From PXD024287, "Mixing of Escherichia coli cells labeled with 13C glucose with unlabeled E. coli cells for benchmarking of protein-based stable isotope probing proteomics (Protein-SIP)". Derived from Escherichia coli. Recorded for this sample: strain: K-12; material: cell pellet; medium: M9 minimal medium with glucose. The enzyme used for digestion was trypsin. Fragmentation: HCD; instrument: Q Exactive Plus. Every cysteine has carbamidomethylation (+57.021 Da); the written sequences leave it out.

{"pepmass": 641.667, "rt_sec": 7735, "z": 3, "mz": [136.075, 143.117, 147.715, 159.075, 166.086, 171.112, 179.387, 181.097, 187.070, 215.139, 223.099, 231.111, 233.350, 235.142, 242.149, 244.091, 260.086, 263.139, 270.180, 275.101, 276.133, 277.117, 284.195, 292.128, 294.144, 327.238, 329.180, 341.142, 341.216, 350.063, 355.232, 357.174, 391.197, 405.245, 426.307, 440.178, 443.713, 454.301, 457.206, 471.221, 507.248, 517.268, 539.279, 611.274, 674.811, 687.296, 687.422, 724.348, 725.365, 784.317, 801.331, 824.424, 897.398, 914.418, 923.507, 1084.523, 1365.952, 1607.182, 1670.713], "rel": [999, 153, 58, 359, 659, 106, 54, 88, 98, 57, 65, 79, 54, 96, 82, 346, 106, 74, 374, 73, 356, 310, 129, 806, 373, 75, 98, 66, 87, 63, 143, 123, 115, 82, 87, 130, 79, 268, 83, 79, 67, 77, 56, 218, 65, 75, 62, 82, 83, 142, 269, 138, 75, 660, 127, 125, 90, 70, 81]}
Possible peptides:
1. DAGINTDNIVALGLVYQF (confidence 99%)
Mods: none | Cleavages seen: 11 of 17 | Organism: Escherichia coli | Residues the ladder does not order: D1-A2, T6-D7, V10-A11, L12-V15
Marked peaks:
136.08: imm Y
143.12: internal GI-CO
159.08: a(2)
166.09: y(1)
171.11: internal GI
187.07: b(2)
235.14: internal VY-CO
242.15: internal AGI
244.09: b(3)
263.14: internal VY
270.18: internal GLV
276.13: y(2)-H2O
277.12: y(2)-NH3
284.20: internal IVA
292.13: internal YQ
294.14: y(2)
329.18: a(4)
341.22: internal VALG
355.23: internal ALGL
357.17: b(4)
391.20: internal VYQ
440.18: y(3)-NH3
457.21: y(3)
471.22: b(5)
687.30: b(7)
784.32: b(8)-NH3
801.33: b(8)
897.40: b(9)-NH3
914.42: b(9)
1084.52: b(11)